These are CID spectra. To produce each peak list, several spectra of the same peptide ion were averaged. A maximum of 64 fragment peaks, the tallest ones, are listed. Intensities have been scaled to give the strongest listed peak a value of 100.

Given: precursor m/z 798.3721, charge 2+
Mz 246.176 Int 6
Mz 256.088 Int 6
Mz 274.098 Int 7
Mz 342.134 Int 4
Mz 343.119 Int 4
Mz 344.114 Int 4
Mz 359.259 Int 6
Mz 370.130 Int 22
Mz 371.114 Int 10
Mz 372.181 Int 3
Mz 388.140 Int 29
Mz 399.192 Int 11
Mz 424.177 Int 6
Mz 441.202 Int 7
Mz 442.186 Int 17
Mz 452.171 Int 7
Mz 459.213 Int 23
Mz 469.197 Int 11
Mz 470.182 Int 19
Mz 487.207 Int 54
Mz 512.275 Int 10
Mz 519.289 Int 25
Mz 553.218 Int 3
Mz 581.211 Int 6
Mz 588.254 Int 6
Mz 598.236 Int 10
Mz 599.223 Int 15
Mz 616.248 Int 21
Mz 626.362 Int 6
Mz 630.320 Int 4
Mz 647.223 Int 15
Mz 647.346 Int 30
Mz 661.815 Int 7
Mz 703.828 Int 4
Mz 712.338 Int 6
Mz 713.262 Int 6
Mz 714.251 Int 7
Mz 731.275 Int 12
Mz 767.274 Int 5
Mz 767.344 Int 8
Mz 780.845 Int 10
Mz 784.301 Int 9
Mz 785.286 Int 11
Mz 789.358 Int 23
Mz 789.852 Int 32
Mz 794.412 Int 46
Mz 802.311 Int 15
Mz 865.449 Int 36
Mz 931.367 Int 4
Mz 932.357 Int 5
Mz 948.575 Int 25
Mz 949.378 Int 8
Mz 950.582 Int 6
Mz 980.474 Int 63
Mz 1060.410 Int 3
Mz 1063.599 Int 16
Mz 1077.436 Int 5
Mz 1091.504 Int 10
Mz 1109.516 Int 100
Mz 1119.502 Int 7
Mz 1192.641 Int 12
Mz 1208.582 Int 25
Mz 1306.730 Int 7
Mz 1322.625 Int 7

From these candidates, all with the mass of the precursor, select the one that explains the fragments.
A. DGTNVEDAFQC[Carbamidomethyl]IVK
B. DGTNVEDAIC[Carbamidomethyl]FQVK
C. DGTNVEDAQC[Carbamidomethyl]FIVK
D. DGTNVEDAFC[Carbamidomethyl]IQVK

Option A.

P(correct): 99%
Ion assignments: 246.176 (y2); 256.088 (b3-H2O); 274.098 (b3); 359.259 (y3); 370.130 (b4-H2O); 371.114 (b4-NH3); 372.181 (internal GTNV); 388.140 (b4); 459.213 (a5); 469.197 (b5-H2O); 470.182 (b5-NH3); 487.207 (b5); 519.289 (y4); 588.254 (a6); 598.236 (b6-H2O); 599.223 (b6-NH3); 616.248 (b6); 630.320 (y5-NH3); 647.346 (y5); 661.815 (y11²⁺); 703.828 (y12-NH3²⁺); 712.338 (y12²⁺); 713.262 (b7-H2O); 714.251 (b7-NH3); 731.275 (b7); 784.301 (b8-H2O); 785.286 (b8-NH3); 789.358 (precursor-H2O²⁺); 789.852 (precursor-NH3²⁺); 794.412 (y6); 802.311 (b8); 865.449 (y7); 931.367 (b9-H2O); 932.357 (b9-NH3); 949.378 (b9); 980.474 (y8); 1060.410 (b10-NH3); 1077.436 (b10); 1091.504 (y9-H2O); 1109.516 (y9); 1208.582 (y10); 1322.625 (y11)